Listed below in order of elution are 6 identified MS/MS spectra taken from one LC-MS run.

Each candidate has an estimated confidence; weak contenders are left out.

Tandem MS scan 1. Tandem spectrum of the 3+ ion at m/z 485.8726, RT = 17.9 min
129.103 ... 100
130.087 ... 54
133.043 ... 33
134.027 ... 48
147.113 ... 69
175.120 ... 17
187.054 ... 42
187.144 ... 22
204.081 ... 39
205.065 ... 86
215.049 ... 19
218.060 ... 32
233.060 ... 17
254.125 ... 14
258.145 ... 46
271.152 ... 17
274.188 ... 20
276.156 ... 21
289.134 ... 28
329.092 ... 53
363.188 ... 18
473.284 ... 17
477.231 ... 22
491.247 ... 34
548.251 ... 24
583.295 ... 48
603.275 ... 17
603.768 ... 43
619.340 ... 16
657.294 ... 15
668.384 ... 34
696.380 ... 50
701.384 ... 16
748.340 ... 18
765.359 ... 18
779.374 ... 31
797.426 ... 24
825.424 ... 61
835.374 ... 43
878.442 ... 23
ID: C[Carbamidomethyl]AQ[Deamidated]GC[Carbamidomethyl]VC[Carbamidomethyl]KGASEK
Probability correct: 0.99
Mods: carbamidomethylation on C1, deamidation on Q3, carbamidomethylation on C5 and carbamidomethylation on C7
Elemental formula: C55H94N18O22S3
Backbone bonds with an ion: 8 of 12
Precursor neutral mass: 1454.596 Da
Residues the ladder does not order: C1-Q3, G4-C5, G9-A10
Ion assignments:
129.103 ... 100 [y_1-H2O]
130.087 ... 54 [y_1-NH3]
133.043 ... 33 [a_1]
134.027 ... 48 [?]
147.113 ... 69 [y_1]
175.120 ... 17 [?]
187.054 ... 42 [?]
187.144 ... 22 [?]
204.081 ... 39 [a_2]
205.065 ... 86 [?]
215.049 ... 19 [?]
218.060 ... 32 [?]
233.060 ... 17 [?]
254.125 ... 14 [?]
258.145 ... 46 [y_2-H2O]
271.152 ... 17 [?]
274.188 ... 20 [?]
276.156 ... 21 [y_2]
289.134 ... 28 [?]
329.092 ... 53 [?]
363.188 ... 18 [y_3]
473.284 ... 17 [?]
477.231 ... 22 [?]
491.247 ... 34 [y_5]
548.251 ... 24 [y_10²⁺]
583.295 ... 48 [?]
603.275 ... 17 [?]
603.768 ... 43 [y_11-H2O²⁺]
619.340 ... 16 [y_6]
657.294 ... 15 [?]
668.384 ... 34 [?]
696.380 ... 50 [?]
701.384 ... 16 [?]
748.340 ... 18 [?]
765.359 ... 18 [?]
779.374 ... 31 [y_7]
797.426 ... 24 [?]
825.424 ... 61 [?]
835.374 ... 43 [?]
878.442 ... 23 [y_8]

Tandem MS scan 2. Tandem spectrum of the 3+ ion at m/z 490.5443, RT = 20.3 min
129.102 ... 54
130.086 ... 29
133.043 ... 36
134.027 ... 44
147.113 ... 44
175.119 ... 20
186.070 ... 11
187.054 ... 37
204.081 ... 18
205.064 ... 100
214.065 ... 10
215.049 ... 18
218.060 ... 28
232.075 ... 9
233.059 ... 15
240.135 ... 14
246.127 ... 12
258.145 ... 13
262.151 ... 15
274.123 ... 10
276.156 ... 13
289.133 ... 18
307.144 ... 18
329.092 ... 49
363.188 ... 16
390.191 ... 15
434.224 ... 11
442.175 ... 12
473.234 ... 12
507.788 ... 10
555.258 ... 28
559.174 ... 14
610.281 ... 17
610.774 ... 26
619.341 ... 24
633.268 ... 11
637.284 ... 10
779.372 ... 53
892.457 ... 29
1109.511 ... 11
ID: C[Carbamidomethyl]AQ[Deamidated]GC[Carbamidomethyl]IC[Carbamidomethyl]KGASEK
Probability correct: 0.98
Mods: carbamidomethylation on C1, deamidation on Q3, carbamidomethylation on C5 and carbamidomethylation on C7
Elemental formula: C56H96N18O22S3
Backbone bonds with an ion: 10 of 12
Precursor neutral mass: 1468.611 Da
Residues the ladder does not order: C1-A2, G4-C5
Ion assignments:
129.102 ... 54 [y_1-H2O]
130.086 ... 29 [y_1-NH3]
133.043 ... 36 [a_1]
134.027 ... 44 [?]
147.113 ... 44 [y_1]
175.119 ... 20 [?]
186.070 ... 11 [?]
187.054 ... 37 [?]
204.081 ... 18 [a_2]
205.064 ... 100 [?]
214.065 ... 10 [b_2-H2O]
215.049 ... 18 [?]
218.060 ... 28 [internal-GC[Carbamidomethyl]]
232.075 ... 9 [b_2]
233.059 ... 15 [?]
240.135 ... 14 [?]
246.127 ... 12 [y_5²⁺]
258.145 ... 13 [y_2-H2O]
262.151 ... 15 [?]
274.123 ... 10 [internal-C[Carbamidomethyl]I]
276.156 ... 13 [y_2]
289.133 ... 18 [internal-C[Carbamidomethyl]K]
307.144 ... 18 [?]
329.092 ... 49 [?]
363.188 ... 16 [y_3]
390.191 ... 15 [y_7²⁺]
434.224 ... 11 [y_4]
442.175 ... 12 [?]
473.234 ... 12 [y_5-H2O]
507.788 ... 10 [?]
555.258 ... 28 [y_10²⁺]
559.174 ... 14 [?]
610.281 ... 17 [?]
610.774 ... 26 [y_11-H2O²⁺]
619.341 ... 24 [y_6]
633.268 ... 11 [?]
637.284 ... 10 [?]
779.372 ... 53 [y_7]
892.457 ... 29 [y_8]
1109.511 ... 11 [y_10]

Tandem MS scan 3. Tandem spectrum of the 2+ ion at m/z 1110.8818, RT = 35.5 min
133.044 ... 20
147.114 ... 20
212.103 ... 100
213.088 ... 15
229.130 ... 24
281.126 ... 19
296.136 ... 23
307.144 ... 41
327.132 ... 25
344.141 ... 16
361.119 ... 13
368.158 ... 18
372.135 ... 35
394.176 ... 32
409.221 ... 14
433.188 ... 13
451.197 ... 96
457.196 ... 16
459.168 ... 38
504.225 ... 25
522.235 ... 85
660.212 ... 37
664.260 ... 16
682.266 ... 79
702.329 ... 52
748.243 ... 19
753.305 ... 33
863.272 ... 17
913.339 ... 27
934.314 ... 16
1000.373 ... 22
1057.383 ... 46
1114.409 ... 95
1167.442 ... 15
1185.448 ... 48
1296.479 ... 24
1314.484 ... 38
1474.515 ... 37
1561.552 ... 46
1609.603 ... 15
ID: [Acetyl]-MDPNC[Carbamidomethyl]SC[Carbamidomethyl]EAGGSC[Carbamidomethyl]AC[Carbamidomethyl]AGSC[Carbamidomethyl]K
Probability correct: 0.99
Mods: acetylation on the N-terminus, carbamidomethylation on C5, carbamidomethylation on C7, carbamidomethylation on C13, carbamidomethylation on C15 and carbamidomethylation on C19
Elemental formula: C80H129N27O35S6
Backbone bonds with an ion: 15 of 19
Precursor neutral mass: 2219.749 Da
Residues the ladder does not order: M1-C5
Ion assignments:
133.044 ... 20 [imm. C(cam)]
147.114 ... 20 [y_1]
212.103 ... 100 [internal-PN]
213.088 ... 15 [internal-DP]
229.130 ... 24 [?]
281.126 ... 19 [?]
296.136 ... 23 [?]
307.144 ... 41 [y_2]
327.132 ... 25 [internal-DPN]
344.141 ... 16 [?]
361.119 ... 13 [internal-C[Carbamidomethyl]EA]
368.158 ... 18 [?]
372.135 ... 35 [internal-PNC[Carbamidomethyl]]
394.176 ... 32 [y_3]
409.221 ... 14 [?]
433.188 ... 13 [y_4-H2O]
451.197 ... 96 [y_4]
457.196 ... 16 [?]
459.168 ... 38 [internal-PNC[Carbamidomethyl]S]
504.225 ... 25 [y_5-H2O]
522.235 ... 85 [y_5]
660.212 ... 37 [b_5]
664.260 ... 16 [y_6-H2O]
682.266 ... 79 [y_6]
702.329 ... 52 [?]
748.243 ... 19 [internal-PNC[Carbamidomethyl]SC[Carbamidomethyl]E]
753.305 ... 33 [y_7]
863.272 ... 17 [?]
913.339 ... 27 [y_8]
934.314 ... 16 [?]
1000.373 ... 22 [y_9]
1057.383 ... 46 [y_10]
1114.409 ... 95 [y_11]
1167.442 ... 15 [y_12-H2O]
1185.448 ... 48 [y_12]
1296.479 ... 24 [y_13-H2O]
1314.484 ... 38 [y_13]
1474.515 ... 37 [y_14]
1561.552 ... 46 [y_15]
1609.603 ... 15 [?]

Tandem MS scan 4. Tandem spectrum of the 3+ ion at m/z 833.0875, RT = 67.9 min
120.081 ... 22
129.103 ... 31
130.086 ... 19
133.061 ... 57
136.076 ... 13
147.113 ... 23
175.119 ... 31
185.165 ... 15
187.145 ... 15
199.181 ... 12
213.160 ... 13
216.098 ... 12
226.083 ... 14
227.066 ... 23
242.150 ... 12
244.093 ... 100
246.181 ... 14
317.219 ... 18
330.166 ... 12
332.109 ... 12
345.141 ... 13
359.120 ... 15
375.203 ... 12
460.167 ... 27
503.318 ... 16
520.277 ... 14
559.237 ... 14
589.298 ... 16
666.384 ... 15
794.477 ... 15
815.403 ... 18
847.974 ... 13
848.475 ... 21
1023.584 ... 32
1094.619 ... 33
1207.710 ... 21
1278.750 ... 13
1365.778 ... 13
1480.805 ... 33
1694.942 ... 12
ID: DQTDDQVTIDSALATQKYSVAVK with an M+1 precursor
Probability correct: 0.90
Mods: none
Elemental formula: C106H174N28O41
Backbone bonds with an ion: 16 of 22
Precursor neutral mass: 2496.241 Da (M+1 peak)
Residues the ladder does not order: D1-Q2, D5-V7, T8-I9, T15-Q16, S19-V20
Ion assignments:
120.081 ... 22 [?]
129.103 ... 31 [y_1-H2O]
130.086 ... 19 [y_1-NH3]
133.061 ... 57 [?]
136.076 ... 13 [imm. Y]
147.113 ... 23 [y_1]
175.119 ... 31 [?]
185.165 ... 15 [?]
187.145 ... 15 [?]
199.181 ... 12 [?]
213.160 ... 13 [?]
216.098 ... 12 [a_2]
226.083 ... 14 [b_2-H2O]
227.066 ... 23 [b_2-NH3]
242.150 ... 12 [?]
244.093 ... 100 [b_2]
246.181 ... 14 [y_2]
317.219 ... 18 [y_3]
330.166 ... 12 [internal-TID]
332.109 ... 12 [internal-TDD]
345.141 ... 13 [b_3]
359.120 ... 15 [internal-DDQ]
375.203 ... 12 [?]
460.167 ... 27 [b_4]
503.318 ... 16 [y_5]
520.277 ... 14 [?]
559.237 ... 14 [?]
589.298 ... 16 [?]
666.384 ... 15 [y_6]
794.477 ... 15 [y_7]
815.403 ... 18 [?]
847.974 ... 13 [y_16²⁺]
848.475 ... 21 [y_16²⁺ 13C]
1023.584 ... 32 [y_9]
1094.619 ... 33 [y_10]
1207.710 ... 21 [y_11]
1278.750 ... 13 [y_12]
1365.778 ... 13 [y_13]
1480.805 ... 33 [y_14]
1694.942 ... 12 [y_16]

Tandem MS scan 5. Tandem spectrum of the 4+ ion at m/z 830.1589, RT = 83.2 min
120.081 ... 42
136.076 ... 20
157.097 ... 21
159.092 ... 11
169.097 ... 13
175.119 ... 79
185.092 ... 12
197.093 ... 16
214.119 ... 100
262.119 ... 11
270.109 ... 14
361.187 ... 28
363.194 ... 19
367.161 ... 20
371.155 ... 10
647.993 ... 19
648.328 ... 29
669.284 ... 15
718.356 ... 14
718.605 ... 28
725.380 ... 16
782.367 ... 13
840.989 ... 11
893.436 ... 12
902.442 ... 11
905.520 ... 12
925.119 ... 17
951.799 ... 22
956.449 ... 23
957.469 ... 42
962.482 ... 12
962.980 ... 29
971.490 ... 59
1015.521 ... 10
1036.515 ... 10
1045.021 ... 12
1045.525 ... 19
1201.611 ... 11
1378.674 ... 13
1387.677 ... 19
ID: VNFSPPGDTNSLFPGTWYLERVDEQHRR
Probability correct: 0.90
Mods: none
Elemental formula: C148H217N43O45
Backbone bonds with an ion: 8 of 27
Precursor neutral mass: 3316.606 Da
Residues the ladder does not order: V1-N2, P6-L12, P14-D23, E24-R27
Ion assignments:
120.081 ... 42 [imm. F]
136.076 ... 20 [imm. Y]
157.097 ... 21 [internal-SP-CO]
159.092 ... 11 [imm. W]
169.097 ... 13 [?]
175.119 ... 79 [y_1]
185.092 ... 12 [internal-SP]
197.093 ... 16 [b_2-NH3]
214.119 ... 100 [b_2]
262.119 ... 11 [internal-NF]
270.109 ... 14 [internal-PGD]
361.187 ... 28 [b_3]
363.194 ... 19 [y_5²⁺]
367.161 ... 20 [internal-PPGD]
371.155 ... 10 [internal-PGDT]
647.993 ... 19 [y_15³⁺]
648.328 ... 29 [y_15³⁺ 13C]
669.284 ... 15 [?]
718.356 ... 14 [internal-PGTWYL]
718.605 ... 28 [?]
725.380 ... 16 [y_5]
782.367 ... 13 [?]
840.989 ... 11 [?]
893.436 ... 12 [?]
902.442 ... 11 [?]
905.520 ... 12 [?]
925.119 ... 17 [y_23³⁺]
951.799 ... 22 [?]
956.449 ... 23 [?]
957.469 ... 42 [y_24³⁺]
962.482 ... 12 [y_15-H2O²⁺]
962.980 ... 29 [y_15-NH3²⁺]
971.490 ... 59 [y_15²⁺]
1015.521 ... 10 [?]
1036.515 ... 10 [y_16-NH3²⁺]
1045.021 ... 12 [y_16²⁺]
1045.525 ... 19 [y_16²⁺ 13C]
1201.611 ... 11 [?]
1378.674 ... 13 [y_23-NH3²⁺]
1387.677 ... 19 [?]

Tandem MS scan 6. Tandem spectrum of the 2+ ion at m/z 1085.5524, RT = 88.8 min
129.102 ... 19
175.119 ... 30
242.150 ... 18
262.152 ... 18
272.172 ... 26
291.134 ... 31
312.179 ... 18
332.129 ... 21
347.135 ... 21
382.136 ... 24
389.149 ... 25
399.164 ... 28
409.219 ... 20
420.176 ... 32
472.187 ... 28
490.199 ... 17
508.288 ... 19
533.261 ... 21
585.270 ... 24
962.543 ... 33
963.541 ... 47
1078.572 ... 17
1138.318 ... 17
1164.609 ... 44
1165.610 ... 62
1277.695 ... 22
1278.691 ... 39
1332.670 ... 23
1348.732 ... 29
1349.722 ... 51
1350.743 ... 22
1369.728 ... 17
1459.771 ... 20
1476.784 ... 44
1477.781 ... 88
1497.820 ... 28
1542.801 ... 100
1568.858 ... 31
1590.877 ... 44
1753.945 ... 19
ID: NSQSYIQAISDLNNLVFSR with an M+1 precursor
Probability correct: 0.85
Other possibilities: something else (0.15)
Mods: none
Elemental formula: C94H149N27O32
Backbone bonds with an ion: 9 of 18
Precursor neutral mass: 2169.090 Da (M+1 peak)
Residues the ladder does not order: N1-I6, S10-D11, L12-L15
Ion assignments:
129.102 ... 19 [?]
175.119 ... 30 [y_1]
242.150 ... 18 [?]
262.152 ... 18 [y_2]
272.172 ... 26 [?]
291.134 ... 31 [?]
312.179 ... 18 [?]
332.129 ... 21 [?]
347.135 ... 21 [?]
382.136 ... 24 [?]
389.149 ... 25 [?]
399.164 ... 28 [b_4-H2O]
409.219 ... 20 [y_3]
420.176 ... 32 [?]
472.187 ... 28 [?]
490.199 ... 17 [?]
508.288 ... 19 [y_4]
533.261 ... 21 [?]
585.270 ... 24 [?]
962.543 ... 33 [y_8]
963.541 ... 47 [y_8 13C]
1078.572 ... 17 [?]
1138.318 ... 17 [?]
1164.609 ... 44 [y_10]
1165.610 ... 62 [y_10 13C]
1277.695 ... 22 [y_11]
1278.691 ... 39 [y_11 13C]
1332.670 ... 23 [?]
1348.732 ... 29 [y_12]
1349.722 ... 51 [?]
1350.743 ... 22 [?]
1369.728 ... 17 [?]
1459.771 ... 20 [y_13-NH3]
1476.784 ... 44 [y_13]
1477.781 ... 88 [y_13 13C]
1497.820 ... 28 [?]
1542.801 ... 100 [?]
1568.858 ... 31 [?]
1590.877 ... 44 [?]
1753.945 ... 19 [?]

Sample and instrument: Source organism: Homo sapiens. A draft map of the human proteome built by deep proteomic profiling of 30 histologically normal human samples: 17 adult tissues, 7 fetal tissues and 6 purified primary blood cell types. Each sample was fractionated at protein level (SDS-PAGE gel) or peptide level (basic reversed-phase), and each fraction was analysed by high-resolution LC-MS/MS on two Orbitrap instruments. Sample details: clinical group: histologically normal; time: fetal; material: liver; extract: basic reversed-phase peptide fractionation; method: basic reversed-phase fractionation, LTQ Orbitrap Elite; fraction: 02. Proteins were digested with trypsin. Fragmentation method: HCD.